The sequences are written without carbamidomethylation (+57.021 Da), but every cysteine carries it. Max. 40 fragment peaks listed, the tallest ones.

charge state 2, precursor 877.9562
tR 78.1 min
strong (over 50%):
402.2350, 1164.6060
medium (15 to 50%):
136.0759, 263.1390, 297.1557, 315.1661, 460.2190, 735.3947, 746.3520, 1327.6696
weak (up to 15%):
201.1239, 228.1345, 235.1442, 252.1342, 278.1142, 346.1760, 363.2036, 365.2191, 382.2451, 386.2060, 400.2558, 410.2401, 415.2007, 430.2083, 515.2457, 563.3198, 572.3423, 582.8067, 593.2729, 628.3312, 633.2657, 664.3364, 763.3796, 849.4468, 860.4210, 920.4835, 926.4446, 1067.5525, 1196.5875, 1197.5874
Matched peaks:
mz,ion
402.24,y4
572.34,y6 +GL
849.45,y8 +NY
920.48,y9 +A
1067.55,y10 +F
1164.61,y11 +P
582.81,y11++
1327.67,y12 +Y
664.34,y12++
228.13,b3 +GGI
315.17,b4 +S
297.16,b4-H2O
410.24,b5-H2O
201.12,IS internal
278.11,NY internal
430.21,PFAN internal
593.27,PFANY internal
136.08,imm. Y
Interpretation: GGISIYPFANYGLPGTK, probability 99%
Modifications: none; Formula: C83H123N19O23; Share of listed intensity explained: 62%; Bond coverage: 9 of 16; Protein match: NADPH-dependent 7-cyano-7-deazaguanine reductase (queF, D8DUR5); Protein positions: 127-143; Species: Segatella baroniae; Order taken from the database: G1-I3, N10-Y11, G12-L13, P14-K17

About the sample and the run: The biological material was derived from Segatella baroniae B14. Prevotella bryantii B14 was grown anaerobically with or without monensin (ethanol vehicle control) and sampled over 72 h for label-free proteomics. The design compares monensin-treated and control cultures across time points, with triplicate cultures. Recorded for this sample: strain: B14; material: cells; medium: M2-B. Enzyme used for proteolysis: trypsin. Instrument and fragmentation method: Q Exactive HF, HCD.